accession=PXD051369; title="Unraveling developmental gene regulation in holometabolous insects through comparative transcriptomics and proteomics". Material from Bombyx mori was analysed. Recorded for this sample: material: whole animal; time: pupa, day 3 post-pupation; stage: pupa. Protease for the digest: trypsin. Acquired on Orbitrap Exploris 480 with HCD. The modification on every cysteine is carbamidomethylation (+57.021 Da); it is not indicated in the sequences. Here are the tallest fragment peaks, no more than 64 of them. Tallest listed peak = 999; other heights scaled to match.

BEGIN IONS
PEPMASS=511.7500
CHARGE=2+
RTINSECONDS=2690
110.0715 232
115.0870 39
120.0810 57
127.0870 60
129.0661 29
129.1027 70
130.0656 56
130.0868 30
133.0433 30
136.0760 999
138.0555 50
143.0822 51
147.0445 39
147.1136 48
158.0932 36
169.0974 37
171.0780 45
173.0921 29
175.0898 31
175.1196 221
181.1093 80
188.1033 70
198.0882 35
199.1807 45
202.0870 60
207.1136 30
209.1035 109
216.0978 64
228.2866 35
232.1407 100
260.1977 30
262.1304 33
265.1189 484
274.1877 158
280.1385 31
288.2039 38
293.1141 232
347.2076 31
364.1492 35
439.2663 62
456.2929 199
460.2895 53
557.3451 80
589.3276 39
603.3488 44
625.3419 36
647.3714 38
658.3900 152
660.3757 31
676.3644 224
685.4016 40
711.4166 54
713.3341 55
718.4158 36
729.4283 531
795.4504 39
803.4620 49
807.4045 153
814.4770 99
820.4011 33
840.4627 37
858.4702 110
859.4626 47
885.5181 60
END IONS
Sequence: NTMSELTAR (prob. 90%)
PTMs: none
Molecular formula: C40H71N13O16S
Calculated mass: 1021.4862 Da
Backbone bonds with an ion: 6 of 8
Source protein: Glyoxylate reductase/hydroxypyruvate reductase (733128, Q1HPN4)
Organism: Bombyx mori
Residues whose order the peaks leave open: N1-T2, T7-A8
What each peak is:
ion	m/z
y1	175.1196
y3	347.2076
y4	460.2895
y5	589.3276
y6	676.3644
y7	807.4045
b2	216.0978
y1-NH3	158.0932
b2-H2O	198.0882
a2	188.1033